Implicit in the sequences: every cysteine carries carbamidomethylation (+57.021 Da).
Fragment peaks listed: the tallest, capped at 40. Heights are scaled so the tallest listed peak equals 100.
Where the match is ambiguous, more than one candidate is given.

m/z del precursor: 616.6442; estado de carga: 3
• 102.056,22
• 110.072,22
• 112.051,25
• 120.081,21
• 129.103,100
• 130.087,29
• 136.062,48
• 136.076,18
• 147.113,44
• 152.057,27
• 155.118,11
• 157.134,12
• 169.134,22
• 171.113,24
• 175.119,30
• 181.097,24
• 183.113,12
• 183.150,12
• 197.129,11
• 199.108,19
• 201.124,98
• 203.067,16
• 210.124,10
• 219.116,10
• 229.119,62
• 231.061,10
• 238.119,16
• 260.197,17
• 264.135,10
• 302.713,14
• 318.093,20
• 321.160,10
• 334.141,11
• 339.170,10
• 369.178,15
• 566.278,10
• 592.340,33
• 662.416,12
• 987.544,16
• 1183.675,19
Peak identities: y(1) +K = 147.113, y(2) +I = 260.197, y(6) = 662.416, y(9) +TSH = 987.544, y(11) +PV = 1183.675, y(11)++ = 592.340, b(2) +VE = 229.119, y(1)-H2O = 129.103, y(1)-NH3 = 130.087, b(4)-H3PO4 = 369.178, a(2) = 201.124, immonium E = 102.056, immonium H = 110.072
Proposed sequence: VEGT[Phospho]PTPVTSHTTSIIK
Reliability: more likely than not
Lower-ranked matches: VEGTPT[Phospho]PVTSHTTSIIK (less likely)
From protein: Mannose-1-phosphate guanyltransferase (NCU05937, Q7S2E1)
Location: 391-407
Measured neutral mass: 1846.911 Da

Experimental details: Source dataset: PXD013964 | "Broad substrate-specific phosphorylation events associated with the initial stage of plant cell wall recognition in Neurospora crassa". This sample is of Neurospora crassa origin. Conditions of this sample: strain: FGSC 2489; genotype: wild type; medium: Vogel's salts, pre-grown on 2% sucrose; treatment: D-xylose; dose: 2 mM; time: 2 minute; extract: IMAC phosphopeptide enrichment. The sample was digested using trypsin. The instrument used was Q Exactive.